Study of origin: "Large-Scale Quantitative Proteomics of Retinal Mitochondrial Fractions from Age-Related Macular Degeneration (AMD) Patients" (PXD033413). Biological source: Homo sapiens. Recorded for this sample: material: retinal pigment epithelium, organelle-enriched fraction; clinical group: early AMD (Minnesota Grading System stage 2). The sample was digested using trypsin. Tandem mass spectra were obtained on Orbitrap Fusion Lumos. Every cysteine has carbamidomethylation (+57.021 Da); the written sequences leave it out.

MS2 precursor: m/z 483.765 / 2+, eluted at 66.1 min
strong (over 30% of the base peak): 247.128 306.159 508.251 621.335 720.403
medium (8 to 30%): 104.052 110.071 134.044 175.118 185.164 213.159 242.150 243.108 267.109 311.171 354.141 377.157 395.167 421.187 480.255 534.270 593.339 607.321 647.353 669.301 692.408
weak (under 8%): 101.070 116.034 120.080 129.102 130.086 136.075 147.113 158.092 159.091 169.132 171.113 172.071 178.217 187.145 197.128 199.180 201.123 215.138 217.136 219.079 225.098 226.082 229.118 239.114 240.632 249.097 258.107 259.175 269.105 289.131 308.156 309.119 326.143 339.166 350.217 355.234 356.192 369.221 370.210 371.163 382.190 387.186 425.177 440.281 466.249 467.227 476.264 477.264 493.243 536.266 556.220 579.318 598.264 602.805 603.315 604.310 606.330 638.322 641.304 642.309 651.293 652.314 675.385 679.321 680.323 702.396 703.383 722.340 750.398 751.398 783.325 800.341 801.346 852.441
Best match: HEQILVLD
Conf.: 99%
Formula: C43H71N11O14
Calculated monoisotopic mass: 965.5182 Da
Matched intensity: 55%
Protein: Vesicle-associated membrane protein-associated protein A (VAPA, Q9P0L0)
Location: 11-18
Residues whose order the peaks leave open: H1-E2
Annotated peaks: {"134.044": "y1", "247.128": "y2", "267.109": "b2", "395.167": "b3", "508.251": "b4", "621.335": "b5", "311.171": "b5++", "720.403": "b6", "116.034": "y1-H2O", "229.118": "y2-H2O", "249.097": "b2-H2O", "377.157": "b3-H2O", "604.310": "b5-NH3", "702.396": "b6-H2O", "703.383": "b6-NH3", "239.114": "a2", "480.255": "a4", "593.339": "a5", "692.408": "a6", "185.164": "int LV-CO", "213.159": "int LV", "242.150": "int QI", "258.107": "int EQ", "355.234": "int QIL", "101.070": "imm. Q", "110.071": "imm. H"}